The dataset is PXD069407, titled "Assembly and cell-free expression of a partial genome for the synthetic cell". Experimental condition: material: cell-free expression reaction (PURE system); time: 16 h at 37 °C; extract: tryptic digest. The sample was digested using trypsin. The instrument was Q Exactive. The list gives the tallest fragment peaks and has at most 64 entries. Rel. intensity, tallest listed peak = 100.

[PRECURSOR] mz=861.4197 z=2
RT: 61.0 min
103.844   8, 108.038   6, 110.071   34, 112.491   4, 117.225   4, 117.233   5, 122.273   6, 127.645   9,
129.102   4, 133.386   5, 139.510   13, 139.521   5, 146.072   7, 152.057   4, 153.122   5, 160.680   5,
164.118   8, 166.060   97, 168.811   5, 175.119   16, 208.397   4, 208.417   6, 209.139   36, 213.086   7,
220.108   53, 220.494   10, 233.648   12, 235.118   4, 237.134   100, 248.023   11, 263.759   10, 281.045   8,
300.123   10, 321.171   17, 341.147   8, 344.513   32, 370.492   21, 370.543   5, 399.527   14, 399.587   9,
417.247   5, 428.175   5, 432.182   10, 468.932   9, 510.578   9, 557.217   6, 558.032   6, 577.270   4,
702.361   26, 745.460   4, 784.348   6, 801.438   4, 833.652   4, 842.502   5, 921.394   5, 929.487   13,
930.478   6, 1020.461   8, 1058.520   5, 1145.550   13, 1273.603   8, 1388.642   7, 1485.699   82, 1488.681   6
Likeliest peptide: VHPDQSEQVPGMIER (confidence 99%)
Formula: C72H116N22O25S
Mass error: +2.7 ppm
Matched intensity: 45%
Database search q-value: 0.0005
Protein match: Small ribosomal subunit protein bS6 (rpsF, P0A4D1)
Specificity: one end was not made by the enzyme
Residues the ladder does not order: V1-H2, P10-M12, I13-E14
Ion assignments: 110.07 immonium H, 175.12 y1, 209.14 a2, 213.09 internal-PD, 235.12 internal-HP, 237.13 b2, 341.15 internal-PDQ, 417.25 y3, 428.18 internal-PDQS, 557.22 internal-PDQSE, 577.27 b5, 702.36 y6, 801.44 y7, 921.39 b8, 929.49 y8, 1020.46 b9, 1058.52 y9, 1145.55 y10, 1273.60 y11, 1388.64 y12, 1485.70 y13